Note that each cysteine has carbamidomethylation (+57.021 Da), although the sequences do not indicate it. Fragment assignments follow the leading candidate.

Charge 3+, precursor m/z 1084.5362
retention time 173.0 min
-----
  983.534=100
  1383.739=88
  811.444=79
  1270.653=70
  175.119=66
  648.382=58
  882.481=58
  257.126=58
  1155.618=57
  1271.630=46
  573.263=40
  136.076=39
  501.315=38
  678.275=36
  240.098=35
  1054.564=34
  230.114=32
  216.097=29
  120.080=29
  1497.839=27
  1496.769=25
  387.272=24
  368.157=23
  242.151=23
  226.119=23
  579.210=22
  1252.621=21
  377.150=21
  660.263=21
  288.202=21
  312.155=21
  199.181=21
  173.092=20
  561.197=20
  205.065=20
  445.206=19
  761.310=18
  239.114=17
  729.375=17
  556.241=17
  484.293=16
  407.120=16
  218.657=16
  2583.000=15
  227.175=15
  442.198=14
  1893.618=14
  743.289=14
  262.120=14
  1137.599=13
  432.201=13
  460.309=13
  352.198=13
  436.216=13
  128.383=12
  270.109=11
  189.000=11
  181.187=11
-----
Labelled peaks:
120.080	F immonium
136.076	Y immonium
173.092	b2
175.119	y1
199.181	internal LI-CO
205.065	internal GM[Oxidation]
216.097	internal SQ
227.175	internal LI
230.114	b3
242.151	internal QL
257.126	internal QQ
262.120	internal FN
288.202	y2
377.150	b4
387.272	y3
407.120	internal GM[Oxidation]SD
445.206	internal QTSQ
484.293	y4-NH3
501.315	y4
561.197	b6-H2O
579.210	b6
648.382	y5
660.263	b7-H2O
678.275	b7
761.310	b8-H2O
811.444	y6
882.481	y7
983.534	y8
1054.564	y9
1137.599	y10-H2O
1155.618	y10
1252.621	y11-H2O
1270.653	y11
1383.739	y12
Proposed peptide: TAGM[Oxidation]SDVTYQTSQQQLILDTATAYFNVLR (high, 99%)
Modifications: oxidation on M4
Elemental formula: C141H223N37O49S
Theoretical neutral mass: 3250.5816 Da
Backbone bonds with an ion: 17 of 28
Observed mass: 3250.587 Da
Residues whose order the peaks leave open: T1-A2, S5-D6, T8-I17

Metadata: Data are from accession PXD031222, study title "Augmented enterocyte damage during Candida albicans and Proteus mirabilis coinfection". Species in the dataset: Candida albicans and Proteus mirabilis HI4320. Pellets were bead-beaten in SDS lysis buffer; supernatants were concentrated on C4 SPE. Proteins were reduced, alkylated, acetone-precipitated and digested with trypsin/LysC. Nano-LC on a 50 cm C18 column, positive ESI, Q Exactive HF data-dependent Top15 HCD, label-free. Sample conditions: strain: HI4320; medium: KBM cell culture medium; treatment: none (unconditioned medium); time: 5 h. For digestion, trypsin was used. Analysis was carried out on Q Exactive HF.